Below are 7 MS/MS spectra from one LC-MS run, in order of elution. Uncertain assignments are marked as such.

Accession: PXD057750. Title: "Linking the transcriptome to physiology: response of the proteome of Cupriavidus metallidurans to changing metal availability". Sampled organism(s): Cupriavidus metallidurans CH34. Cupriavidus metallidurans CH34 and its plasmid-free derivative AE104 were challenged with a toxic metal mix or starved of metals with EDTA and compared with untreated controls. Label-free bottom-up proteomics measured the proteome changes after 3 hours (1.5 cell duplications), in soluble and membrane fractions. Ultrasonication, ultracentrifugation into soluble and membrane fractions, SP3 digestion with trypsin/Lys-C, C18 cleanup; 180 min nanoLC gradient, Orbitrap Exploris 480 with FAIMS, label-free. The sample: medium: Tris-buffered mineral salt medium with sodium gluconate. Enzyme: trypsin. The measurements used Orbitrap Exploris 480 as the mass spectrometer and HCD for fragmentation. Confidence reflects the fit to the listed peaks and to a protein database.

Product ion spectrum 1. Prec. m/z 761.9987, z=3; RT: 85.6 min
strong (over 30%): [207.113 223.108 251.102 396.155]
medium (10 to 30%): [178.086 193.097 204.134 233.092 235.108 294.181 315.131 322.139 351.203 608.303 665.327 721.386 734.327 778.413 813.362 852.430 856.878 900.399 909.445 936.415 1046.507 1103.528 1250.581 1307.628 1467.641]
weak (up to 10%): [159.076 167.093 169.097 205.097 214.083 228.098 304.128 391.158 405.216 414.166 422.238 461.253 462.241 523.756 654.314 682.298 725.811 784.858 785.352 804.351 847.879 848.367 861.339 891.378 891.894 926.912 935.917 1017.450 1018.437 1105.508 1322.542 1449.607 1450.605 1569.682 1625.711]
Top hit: YSYASSGTC[Carbamidomethyl]GFGH[Carbamidomethyl]MLGEQFK, 35%; YSYASSGTC[Carbamidomethyl]GFGHMLGEQFK[Carbamidomethyl], 30%
Positional isomers that this scan does not fully resolve.
Ion assignments (top candidate): [(159.076, "internal AS"), (205.097, "internal GF"), (207.113, "internal YA-CO"), (223.108, "a2"), (233.092, "b2-H2O"), (235.108, "internal YA"), (251.102, "b2"), (294.181, "y2"), (304.128, "internal SYA-H2O"), (315.131, "internal GEQ"), (322.139, "internal SYA"), (396.155, "b3-H2O"), (405.216, "y3-NH3"), (414.166, "b3"), (422.238, "y3"), (523.756, "y8++"), (608.303, "y5"), (654.314, "y11++"), (721.386, "y6"), (725.811, "y12-NH3++"), (734.327, "y12++"), (784.858, "y13++"), (804.351, "y14-H2O++"), (813.362, "y14++"), (847.879, "y15-H2O++"), (848.367, "y15-NH3++"), (852.430, "y7"), (856.878, "y15++"), (891.378, "y16-H2O++"), (891.894, "y16-NH3++"), (900.399, "y16++"), (926.912, "y17-H2O++"), (935.917, "y17++"), (936.415, "y17++ isotope"), (1017.450, "y18++"), (1046.507, "y8"), (1103.528, "y9"), (1250.581, "y10"), (1307.628, "y11"), (1450.605, "y12-NH3"), (1467.641, "y12"), (1625.711, "y14")]

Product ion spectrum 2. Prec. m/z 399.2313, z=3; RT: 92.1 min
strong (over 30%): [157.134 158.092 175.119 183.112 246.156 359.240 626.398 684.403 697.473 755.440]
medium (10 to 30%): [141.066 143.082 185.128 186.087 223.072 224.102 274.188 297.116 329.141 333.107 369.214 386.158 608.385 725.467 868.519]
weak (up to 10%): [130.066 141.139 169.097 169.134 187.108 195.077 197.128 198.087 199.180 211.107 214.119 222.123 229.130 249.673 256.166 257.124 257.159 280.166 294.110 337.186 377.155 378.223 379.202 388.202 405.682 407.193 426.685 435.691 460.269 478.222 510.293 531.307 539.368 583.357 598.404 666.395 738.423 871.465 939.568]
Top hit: NAAALAET[Dehydrated]LIAR, 65%; NAAALAE[Dehydrated]TLIAR, 25%
Positional isomers that this scan does not fully resolve.
Ion assignments (top candidate): [(143.082, "internal AA"), (157.134, "internal AL-CO"), (158.092, "a2"), (169.134, "internal T[Dehydrated]L-CO"), (175.119, "y1"), (185.128, "internal AL"), (186.087, "b2"), (197.128, "internal T[Dehydrated]L"), (214.119, "internal AAA"), (229.130, "a3"), (246.156, "y2"), (256.166, "internal AAL"), (257.124, "b3"), (359.240, "y3"), (369.214, "y7-H2O++"), (378.223, "y7++"), (666.395, "y6-H2O"), (684.403, "y6"), (755.440, "y7"), (868.519, "y8"), (939.568, "y9")]

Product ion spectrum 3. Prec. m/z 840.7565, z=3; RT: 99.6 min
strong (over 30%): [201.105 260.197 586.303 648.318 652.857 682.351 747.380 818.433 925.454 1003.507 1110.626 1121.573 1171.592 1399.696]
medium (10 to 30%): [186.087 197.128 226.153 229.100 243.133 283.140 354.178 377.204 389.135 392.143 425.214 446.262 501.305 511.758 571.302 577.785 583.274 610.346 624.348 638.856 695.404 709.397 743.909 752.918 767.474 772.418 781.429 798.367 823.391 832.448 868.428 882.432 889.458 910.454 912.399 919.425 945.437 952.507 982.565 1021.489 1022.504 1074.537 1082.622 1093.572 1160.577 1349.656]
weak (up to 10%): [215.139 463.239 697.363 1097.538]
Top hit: VKN[Ammonia-loss]GGSGVWGPVPMPANAAVSDADLK, 65%
Ion assignments: [(186.087, "internal AN"), (197.128, "internal PV"), (201.105, "internal PM-CO"), (229.100, "internal PM"), (260.197, "y2"), (283.140, "b7-H2O++"), (354.178, "internal PANA"), (425.214, "internal PANAA"), (446.262, "y4"), (463.239, "b10++"), (511.758, "b11++"), (577.785, "y12-NH3++"), (583.274, "b7"), (586.303, "y12++"), (648.318, "y6"), (682.351, "b8"), (747.380, "y7"), (818.433, "y8"), (868.428, "b9"), (889.458, "y9"), (925.454, "b10"), (1003.507, "y10"), (1022.504, "b11"), (1074.537, "y11"), (1093.572, "a12"), (1121.573, "b12"), (1171.592, "y12"), (1349.656, "b14"), (1399.696, "y14")]

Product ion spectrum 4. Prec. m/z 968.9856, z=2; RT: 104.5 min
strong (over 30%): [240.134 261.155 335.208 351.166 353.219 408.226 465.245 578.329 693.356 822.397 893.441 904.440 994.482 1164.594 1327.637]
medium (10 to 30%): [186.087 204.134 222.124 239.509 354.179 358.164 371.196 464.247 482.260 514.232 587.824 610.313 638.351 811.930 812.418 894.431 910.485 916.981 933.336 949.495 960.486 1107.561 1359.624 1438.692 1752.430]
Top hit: [Glu->pyro-Glu]-EKIEQYGLTAEDLGFGGK, 40%
Ion assignments: [(204.134, "y2"), (222.124, "b2-H2O"), (240.134, "b2"), (261.155, "y3"), (335.208, "b3-H2O"), (353.219, "b3"), (408.226, "y4"), (464.247, "b4-H2O"), (465.245, "y5"), (482.260, "b4"), (578.329, "y6"), (610.313, "b5"), (693.356, "y7"), (822.397, "y8"), (893.441, "y9"), (994.482, "y10"), (1107.561, "y11"), (1164.594, "y12"), (1327.637, "y13"), (1438.692, "y14-NH3")]

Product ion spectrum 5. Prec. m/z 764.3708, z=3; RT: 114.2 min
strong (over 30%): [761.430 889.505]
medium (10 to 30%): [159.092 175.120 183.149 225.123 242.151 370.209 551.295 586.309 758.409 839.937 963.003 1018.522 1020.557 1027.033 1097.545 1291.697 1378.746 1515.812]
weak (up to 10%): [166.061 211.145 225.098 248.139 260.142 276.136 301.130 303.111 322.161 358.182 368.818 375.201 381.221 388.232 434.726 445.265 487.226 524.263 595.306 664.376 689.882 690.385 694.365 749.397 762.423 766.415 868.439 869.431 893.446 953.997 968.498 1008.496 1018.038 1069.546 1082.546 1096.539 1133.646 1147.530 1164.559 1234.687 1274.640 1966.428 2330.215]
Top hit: NRPFAPQ[Deamidated]GVEWDQAVAYWR, 55%; N[Deamidated]RPFAPQGVEWDQAVAYWR, 25%
Positional isomers that this scan does not fully resolve.
Ion assignments (top candidate): [(159.092, "immonium W"), (175.120, "y1"), (524.263, "y3"), (586.309, "b5"), (595.306, "y4"), (694.365, "y5"), (869.431, "b8"), (968.498, "b9"), (1008.496, "y8"), (1069.546, "a10"), (1097.545, "b10")]

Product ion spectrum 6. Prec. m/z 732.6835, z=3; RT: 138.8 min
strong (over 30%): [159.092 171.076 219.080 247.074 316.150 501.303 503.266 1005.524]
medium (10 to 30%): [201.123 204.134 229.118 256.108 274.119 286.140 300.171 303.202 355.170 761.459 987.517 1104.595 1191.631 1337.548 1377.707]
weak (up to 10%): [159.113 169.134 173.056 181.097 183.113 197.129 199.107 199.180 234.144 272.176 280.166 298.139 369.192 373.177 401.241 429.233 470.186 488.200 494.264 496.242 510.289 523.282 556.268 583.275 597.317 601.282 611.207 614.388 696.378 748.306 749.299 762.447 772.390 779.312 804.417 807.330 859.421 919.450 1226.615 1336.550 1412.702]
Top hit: DMINDPVWNNDVFLPTVGK plus a sodium ion in place of a proton (+21.982 Da), site not determined, 90%
Ion assignments: [(159.092, "immonium W"), (204.134, "y2"), (219.080, "a2"), (247.074, "b2"), (303.202, "y3"), (501.303, "y5"), (611.207, "b5"), (614.388, "y6"), (761.459, "y7"), (807.330, "b7")]

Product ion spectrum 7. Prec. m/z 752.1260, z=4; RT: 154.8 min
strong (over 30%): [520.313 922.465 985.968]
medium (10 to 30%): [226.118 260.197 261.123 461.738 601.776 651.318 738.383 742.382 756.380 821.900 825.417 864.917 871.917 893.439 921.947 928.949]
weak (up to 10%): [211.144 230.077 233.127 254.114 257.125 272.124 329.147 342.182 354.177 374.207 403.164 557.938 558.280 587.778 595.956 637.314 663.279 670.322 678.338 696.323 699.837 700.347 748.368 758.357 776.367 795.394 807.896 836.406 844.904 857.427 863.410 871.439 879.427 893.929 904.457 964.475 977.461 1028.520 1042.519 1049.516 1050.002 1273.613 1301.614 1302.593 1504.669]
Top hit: not identified